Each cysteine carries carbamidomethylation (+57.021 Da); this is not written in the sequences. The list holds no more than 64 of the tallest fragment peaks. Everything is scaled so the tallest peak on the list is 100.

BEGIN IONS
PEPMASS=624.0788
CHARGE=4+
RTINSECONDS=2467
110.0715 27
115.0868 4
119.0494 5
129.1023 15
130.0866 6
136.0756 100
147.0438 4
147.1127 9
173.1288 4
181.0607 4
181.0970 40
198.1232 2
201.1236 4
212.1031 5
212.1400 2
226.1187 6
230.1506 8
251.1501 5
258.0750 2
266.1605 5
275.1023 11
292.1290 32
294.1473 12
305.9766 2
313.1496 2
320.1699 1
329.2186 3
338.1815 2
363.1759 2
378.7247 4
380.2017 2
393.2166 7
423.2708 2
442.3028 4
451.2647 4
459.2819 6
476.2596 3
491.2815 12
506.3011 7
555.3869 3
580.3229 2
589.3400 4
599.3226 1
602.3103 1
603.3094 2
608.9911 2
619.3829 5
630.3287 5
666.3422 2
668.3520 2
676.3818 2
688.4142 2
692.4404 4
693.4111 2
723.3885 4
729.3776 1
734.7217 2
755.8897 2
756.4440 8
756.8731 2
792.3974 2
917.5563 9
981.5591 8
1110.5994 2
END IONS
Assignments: 147.1127 (y(1) +K), 294.1473 (y(2) +M(ox)), 393.2166 (y(3) +V), 506.3011 (y(4) +L), 619.3829 (y(5) +L), 756.4440 (y(6) +H), 378.7247 (y(6) 2+), 981.5591 (y(8) +PQ), 491.2815 (y(8) 2+), 1110.5994 (y(9) +E), 599.3226 (y(10) 2+ +S), 630.3287 (y(16) 3+), 734.7217 (y(19) 3+ +LSI), 292.1290 (b(2) +YQ), 756.8731 (b(13) 2+), 129.1023 (y(1)-H2O), 130.0866 (y(1)-NH3), 230.1506 (y(2)-CH4SO), 329.2186 (y(3)-CH4SO), 442.3028 (y(4)-CH4SO), 555.3869 (y(5)-CH4SO), 692.4404 (y(6)-CH4SO), 917.5563 (y(8)-CH4SO), 459.2819 (y(8)-CH4SO 2+), 275.1023 (b(2)-NH3), 173.1288 (internal-LS-CO), 198.1232 (internal-PQ-CO), 201.1236 (internal-LS), 212.1031 (internal-NP), 226.1187 (internal-PQ), 251.1501 (internal-IH), 266.1605 (internal-HK), 313.1496 (internal-PNT), 320.1699 (internal-SIH-H2O), 338.1815 (internal-SIH), 363.1759 (internal-PQH), 380.2017 (internal-HKN), 451.2647 (internal-LSIH), 476.2596 (internal-PQHL), 688.4142 (internal-PQHLLV), 110.0715 (Imm-H), 136.0756 (Imm-Y)
Plausible peptides:
1) YQLSIHKNPNTSEPQHLLVM(ox)K, probability 99%
Monoisotopic mass: 2492.2846 Da
Mass error: +0.6 ppm
Intensity explained: 80%
Protein: Sodium/potassium-transporting ATPase subunit alpha-1 (ATP1A1, P05023)
Order taken from the database: Y1-Q2, L3-I5, H6-T11, P14-Q15

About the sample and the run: The biological source of the sample is Homo sapiens. Conditions of this sample: run type: fraction series; material: kidney cortex biopsy, pooled; fraction: gel slice 08. The sample was digested using trypsin. For these measurements the instrument was Q Exactive HF.